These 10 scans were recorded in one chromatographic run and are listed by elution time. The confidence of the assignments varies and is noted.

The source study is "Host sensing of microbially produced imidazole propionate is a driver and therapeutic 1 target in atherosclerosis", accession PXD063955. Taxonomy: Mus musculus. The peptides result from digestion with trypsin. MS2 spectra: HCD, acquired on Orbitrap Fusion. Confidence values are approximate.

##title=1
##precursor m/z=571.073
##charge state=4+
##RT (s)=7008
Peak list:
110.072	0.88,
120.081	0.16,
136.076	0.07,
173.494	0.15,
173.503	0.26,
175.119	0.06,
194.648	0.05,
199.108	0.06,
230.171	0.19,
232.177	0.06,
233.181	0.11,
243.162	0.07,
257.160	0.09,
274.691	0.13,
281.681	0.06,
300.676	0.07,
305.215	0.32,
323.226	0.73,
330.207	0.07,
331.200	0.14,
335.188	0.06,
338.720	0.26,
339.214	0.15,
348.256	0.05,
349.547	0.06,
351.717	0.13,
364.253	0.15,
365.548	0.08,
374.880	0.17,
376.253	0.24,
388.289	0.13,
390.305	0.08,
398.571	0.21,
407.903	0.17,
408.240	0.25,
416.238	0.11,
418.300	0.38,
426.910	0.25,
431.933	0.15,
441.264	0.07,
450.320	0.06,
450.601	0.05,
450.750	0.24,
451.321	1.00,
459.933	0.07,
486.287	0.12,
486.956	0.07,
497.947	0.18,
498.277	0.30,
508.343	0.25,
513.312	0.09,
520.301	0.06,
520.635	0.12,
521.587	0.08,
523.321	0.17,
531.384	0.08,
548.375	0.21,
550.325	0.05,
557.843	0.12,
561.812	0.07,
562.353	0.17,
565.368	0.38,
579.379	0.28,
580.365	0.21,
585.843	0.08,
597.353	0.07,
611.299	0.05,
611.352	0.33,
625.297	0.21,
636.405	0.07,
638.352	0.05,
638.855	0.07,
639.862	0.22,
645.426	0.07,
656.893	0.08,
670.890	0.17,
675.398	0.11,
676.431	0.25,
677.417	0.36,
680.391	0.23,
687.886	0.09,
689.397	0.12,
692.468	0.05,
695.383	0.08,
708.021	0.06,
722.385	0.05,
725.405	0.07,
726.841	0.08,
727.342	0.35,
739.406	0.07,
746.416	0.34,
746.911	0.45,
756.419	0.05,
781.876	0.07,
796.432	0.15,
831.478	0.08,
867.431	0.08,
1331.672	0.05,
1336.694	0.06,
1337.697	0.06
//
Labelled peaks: {"451.321": "y1 +K(tmtpro)", "580.365": "y2 +E", "677.417": "y3 +P", "339.214": "y3^2", "561.812": "y7^2", "374.880": "y7^3", "418.300": "b1 +(tmtpro)-I", "831.478": "b4 +PRC(cam)", "416.238": "b4^2", "562.353": "y2-H2O", "281.681": "y2-H2O^2", "330.207": "y3-H2O^2", "450.750": "b5-H2O^2", "390.305": "a1", "305.215": "intact tag"}
Best match: (tmtpro)-IPRC(cam)SQIARAM(ox)PEK(tmtpro)
How sure: 35%

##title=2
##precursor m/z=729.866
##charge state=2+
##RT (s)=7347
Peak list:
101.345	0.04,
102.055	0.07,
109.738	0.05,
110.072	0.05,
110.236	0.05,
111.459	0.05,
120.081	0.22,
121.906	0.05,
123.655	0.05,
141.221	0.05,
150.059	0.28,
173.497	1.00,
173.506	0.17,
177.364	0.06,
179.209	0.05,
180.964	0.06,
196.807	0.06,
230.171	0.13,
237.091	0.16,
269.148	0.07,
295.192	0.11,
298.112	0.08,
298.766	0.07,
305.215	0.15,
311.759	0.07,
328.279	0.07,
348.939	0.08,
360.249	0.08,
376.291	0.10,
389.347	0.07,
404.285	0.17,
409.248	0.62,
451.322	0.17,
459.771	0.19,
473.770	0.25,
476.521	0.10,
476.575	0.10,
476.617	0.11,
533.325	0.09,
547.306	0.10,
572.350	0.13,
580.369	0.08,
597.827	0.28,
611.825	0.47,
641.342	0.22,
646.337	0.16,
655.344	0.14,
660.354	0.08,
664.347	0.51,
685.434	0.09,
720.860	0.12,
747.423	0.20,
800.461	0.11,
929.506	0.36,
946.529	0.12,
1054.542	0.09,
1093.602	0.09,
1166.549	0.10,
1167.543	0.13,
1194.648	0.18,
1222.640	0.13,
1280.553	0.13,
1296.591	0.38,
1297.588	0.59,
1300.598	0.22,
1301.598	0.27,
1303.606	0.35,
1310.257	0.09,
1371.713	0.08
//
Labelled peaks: {"150.059": "y1 +M", "237.091": "y2 +S", "409.248": "b4^2", "946.529": "b5 +E", "473.770": "b5^2", "1093.602": "b6 +F", "547.306": "b6^2", "1222.640": "b7 +E", "611.825": "b7^2", "655.344": "b8^2 +S", "572.350": "b2-NH3", "685.434": "b3-NH3", "800.461": "b4-NH3", "929.506": "b5-NH3", "646.337": "b8-H2O^2", "1194.648": "a7", "720.860": "prec-H2O^2", "102.055": "immonium E", "120.081": "immonium F", "305.215": "intact tag"}
Best match: (tmtpro)-QRIDEFESM
How sure: 55%

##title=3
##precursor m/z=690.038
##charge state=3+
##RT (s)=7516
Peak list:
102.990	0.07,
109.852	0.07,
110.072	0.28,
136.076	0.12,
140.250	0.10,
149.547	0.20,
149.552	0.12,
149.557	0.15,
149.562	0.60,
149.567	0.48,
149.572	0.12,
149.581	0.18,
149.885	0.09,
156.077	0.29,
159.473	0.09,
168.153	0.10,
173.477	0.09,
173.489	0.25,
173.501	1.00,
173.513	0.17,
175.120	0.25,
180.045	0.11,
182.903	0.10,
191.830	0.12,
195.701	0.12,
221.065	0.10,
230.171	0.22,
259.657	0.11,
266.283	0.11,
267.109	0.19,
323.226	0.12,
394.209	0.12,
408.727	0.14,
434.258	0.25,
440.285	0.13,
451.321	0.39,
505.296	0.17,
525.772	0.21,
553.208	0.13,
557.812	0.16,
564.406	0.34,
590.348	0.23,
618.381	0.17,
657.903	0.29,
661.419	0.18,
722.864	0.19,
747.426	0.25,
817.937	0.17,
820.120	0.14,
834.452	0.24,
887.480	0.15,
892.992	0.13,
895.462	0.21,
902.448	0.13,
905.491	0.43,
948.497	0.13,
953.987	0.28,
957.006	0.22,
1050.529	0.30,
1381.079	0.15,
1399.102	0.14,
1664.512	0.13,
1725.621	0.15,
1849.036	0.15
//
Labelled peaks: no assignments
Best match: no reliable match

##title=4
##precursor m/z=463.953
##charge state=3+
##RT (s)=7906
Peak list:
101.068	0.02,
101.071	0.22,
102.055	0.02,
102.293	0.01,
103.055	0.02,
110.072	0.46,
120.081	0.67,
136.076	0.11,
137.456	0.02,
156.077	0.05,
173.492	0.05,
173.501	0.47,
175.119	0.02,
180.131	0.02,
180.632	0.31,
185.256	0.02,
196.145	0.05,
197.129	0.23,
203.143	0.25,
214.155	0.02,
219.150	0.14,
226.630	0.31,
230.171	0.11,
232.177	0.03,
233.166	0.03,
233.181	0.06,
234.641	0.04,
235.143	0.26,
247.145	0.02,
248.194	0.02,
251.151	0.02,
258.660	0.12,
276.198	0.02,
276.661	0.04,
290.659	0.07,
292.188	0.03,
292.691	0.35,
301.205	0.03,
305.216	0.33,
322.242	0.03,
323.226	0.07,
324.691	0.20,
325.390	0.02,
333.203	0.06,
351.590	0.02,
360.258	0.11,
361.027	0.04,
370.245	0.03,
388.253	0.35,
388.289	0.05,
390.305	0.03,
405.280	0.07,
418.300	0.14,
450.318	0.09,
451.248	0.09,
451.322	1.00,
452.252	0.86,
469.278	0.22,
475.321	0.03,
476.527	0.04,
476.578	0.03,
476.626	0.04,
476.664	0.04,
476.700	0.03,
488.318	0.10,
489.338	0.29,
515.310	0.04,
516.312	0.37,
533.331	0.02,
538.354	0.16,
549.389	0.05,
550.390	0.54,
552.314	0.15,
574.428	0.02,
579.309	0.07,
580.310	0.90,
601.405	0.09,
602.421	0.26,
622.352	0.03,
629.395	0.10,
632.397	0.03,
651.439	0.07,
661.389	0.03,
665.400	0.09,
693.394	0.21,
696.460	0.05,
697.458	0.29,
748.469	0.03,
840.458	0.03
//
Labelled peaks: no assignments
Best match: none found

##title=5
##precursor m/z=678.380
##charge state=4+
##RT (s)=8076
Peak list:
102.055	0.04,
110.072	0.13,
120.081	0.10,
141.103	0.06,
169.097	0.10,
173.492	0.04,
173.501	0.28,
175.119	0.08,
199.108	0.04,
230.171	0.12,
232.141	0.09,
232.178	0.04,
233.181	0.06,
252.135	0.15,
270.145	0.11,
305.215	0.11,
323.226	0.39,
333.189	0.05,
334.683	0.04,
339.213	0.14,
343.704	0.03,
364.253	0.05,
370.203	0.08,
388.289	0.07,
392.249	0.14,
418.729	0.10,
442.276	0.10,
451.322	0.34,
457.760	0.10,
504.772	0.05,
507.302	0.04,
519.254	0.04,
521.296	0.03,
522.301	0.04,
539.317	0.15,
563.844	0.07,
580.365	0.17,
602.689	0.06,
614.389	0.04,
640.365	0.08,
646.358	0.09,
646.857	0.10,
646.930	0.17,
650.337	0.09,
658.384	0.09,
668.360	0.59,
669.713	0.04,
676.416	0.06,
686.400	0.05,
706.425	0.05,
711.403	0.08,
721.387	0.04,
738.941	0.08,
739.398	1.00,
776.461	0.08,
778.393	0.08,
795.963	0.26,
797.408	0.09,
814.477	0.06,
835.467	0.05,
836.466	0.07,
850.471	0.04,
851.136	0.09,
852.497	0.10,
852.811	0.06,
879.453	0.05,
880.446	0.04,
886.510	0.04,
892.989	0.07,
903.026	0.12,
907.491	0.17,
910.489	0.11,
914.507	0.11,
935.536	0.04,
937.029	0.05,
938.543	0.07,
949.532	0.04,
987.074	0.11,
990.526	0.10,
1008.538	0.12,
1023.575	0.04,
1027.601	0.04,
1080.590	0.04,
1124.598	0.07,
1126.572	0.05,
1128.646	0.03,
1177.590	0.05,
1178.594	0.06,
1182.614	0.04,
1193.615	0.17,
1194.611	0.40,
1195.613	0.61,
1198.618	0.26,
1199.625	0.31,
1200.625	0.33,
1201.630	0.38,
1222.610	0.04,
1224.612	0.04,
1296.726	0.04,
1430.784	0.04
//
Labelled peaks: no assignments
Best match: unidentified

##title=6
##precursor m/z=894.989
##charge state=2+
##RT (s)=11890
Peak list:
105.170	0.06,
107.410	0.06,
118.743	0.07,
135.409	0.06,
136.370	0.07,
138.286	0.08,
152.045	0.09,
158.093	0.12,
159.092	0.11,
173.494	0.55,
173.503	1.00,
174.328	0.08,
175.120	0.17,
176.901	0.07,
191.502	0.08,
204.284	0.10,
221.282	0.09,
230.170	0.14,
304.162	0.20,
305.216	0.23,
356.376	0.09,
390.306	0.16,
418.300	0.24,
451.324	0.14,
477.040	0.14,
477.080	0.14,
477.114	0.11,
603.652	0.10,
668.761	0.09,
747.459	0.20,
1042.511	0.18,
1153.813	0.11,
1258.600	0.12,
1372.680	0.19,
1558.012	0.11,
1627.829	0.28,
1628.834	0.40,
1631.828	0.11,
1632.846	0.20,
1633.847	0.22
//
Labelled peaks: {"175.120": "y1 +R", "304.162": "y2 +E", "1042.511": "y9", "1258.600": "y11 +TD", "418.300": "b1 +(tmtpro)-I", "747.459": "b4 +ITD", "158.093": "y1-NH3", "390.306": "a1", "305.216": "intact tag"}
Best match: (tmtpro)-IITDVIGNPEEER
How sure: 85%
Elemental formula: C71[13C]7H130N18[15N]2O27
Matched intensity: 24%
Source protein: SWI/SNF-related matrix-associated actin-dependent regulator of chromatin subfamily D member 2 (Smarcd2, Q99JR8)
Position in protein: 481-493

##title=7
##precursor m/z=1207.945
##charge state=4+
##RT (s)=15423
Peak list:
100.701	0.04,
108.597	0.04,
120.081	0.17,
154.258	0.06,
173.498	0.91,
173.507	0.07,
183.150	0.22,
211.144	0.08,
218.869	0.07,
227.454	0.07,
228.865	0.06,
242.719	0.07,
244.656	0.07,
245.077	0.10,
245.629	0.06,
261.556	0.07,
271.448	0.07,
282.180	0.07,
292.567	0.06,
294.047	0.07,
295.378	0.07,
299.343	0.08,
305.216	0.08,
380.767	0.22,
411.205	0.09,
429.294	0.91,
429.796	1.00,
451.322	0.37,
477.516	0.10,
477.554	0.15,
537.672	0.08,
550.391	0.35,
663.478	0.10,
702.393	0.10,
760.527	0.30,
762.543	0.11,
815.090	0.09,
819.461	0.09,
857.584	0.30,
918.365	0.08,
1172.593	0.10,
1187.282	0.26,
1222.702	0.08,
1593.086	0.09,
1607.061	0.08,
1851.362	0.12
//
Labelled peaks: no assignments
Best match: no reliable match

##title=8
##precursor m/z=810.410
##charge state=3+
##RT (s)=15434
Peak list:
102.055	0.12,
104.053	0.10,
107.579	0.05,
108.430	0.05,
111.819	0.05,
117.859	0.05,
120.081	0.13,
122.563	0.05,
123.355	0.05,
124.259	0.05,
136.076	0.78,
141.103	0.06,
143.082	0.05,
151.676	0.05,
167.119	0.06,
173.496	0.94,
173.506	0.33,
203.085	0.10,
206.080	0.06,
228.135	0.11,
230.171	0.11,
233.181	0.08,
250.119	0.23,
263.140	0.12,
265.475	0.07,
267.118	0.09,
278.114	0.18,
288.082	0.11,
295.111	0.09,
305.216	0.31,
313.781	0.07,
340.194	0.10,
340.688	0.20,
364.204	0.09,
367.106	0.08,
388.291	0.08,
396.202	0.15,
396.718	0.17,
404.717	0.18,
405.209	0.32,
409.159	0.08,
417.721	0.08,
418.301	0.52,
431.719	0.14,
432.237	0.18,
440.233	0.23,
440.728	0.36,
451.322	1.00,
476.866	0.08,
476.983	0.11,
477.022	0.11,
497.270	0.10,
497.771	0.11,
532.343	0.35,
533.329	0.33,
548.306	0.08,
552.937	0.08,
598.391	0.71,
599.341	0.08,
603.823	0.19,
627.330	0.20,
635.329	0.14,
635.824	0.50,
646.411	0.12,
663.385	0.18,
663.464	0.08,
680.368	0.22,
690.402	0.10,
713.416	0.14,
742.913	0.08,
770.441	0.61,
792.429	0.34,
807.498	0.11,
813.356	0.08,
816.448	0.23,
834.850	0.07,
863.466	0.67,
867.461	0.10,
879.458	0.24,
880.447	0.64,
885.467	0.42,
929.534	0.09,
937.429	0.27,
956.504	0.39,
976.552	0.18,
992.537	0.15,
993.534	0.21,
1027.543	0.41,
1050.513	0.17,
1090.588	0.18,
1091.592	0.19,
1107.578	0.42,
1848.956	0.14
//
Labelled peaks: {"451.322": "y1 +K(tmtpro)", "532.343": "b2 +(tmtpro)-VQ", "663.385": "b3 +M", "792.429": "b4 +E", "879.458": "b5 +S", "1050.513": "b7-NH3", "102.055": "immonium E", "104.053": "immonium M", "120.081": "immonium F", "136.076": "immonium Y", "305.216": "intact tag"}
Best match: (tmtpro)-VQMESSTAFYDYHDK(tmtpro)
How sure: 45%
Probably co-isolated: (tmtpro)-LNMEAINYM(ox)AADGDFK(tmtpro) (3+), giving y2 598.391, y3 713.416, y4 770.441, b5 863.466, y5 885.467, y6 956.504, b6 976.552, y7 1027.543, b7 1090.588

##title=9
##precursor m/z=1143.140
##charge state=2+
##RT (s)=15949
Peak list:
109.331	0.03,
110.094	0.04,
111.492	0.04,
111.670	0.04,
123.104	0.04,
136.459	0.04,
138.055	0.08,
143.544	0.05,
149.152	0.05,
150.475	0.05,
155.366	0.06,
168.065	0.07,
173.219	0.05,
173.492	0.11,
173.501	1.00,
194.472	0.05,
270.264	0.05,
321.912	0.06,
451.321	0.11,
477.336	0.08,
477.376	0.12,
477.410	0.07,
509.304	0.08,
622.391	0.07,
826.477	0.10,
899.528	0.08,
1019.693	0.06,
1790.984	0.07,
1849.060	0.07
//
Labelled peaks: no assignments
Best match: unassigned

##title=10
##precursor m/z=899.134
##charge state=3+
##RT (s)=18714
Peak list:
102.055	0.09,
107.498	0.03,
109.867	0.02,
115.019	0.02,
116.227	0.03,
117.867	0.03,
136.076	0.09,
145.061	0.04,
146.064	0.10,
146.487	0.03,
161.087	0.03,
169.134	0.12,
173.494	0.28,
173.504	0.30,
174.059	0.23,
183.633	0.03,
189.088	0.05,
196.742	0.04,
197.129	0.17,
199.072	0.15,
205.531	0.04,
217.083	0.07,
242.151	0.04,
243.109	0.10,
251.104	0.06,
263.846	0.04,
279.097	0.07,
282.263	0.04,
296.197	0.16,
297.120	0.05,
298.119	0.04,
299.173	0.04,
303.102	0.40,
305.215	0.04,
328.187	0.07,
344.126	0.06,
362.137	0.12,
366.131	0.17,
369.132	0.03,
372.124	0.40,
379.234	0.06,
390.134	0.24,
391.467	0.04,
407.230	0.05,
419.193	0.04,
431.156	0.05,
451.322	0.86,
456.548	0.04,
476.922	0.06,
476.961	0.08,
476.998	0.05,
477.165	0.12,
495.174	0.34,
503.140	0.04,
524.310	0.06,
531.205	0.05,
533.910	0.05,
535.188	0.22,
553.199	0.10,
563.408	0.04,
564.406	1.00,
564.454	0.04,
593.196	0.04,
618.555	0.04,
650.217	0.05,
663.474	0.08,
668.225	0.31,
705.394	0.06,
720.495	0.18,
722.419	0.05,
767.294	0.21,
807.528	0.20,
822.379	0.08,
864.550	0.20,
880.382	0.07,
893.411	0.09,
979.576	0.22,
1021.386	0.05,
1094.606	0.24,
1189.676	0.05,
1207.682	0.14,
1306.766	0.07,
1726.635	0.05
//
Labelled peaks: no assignments
Best match: not identified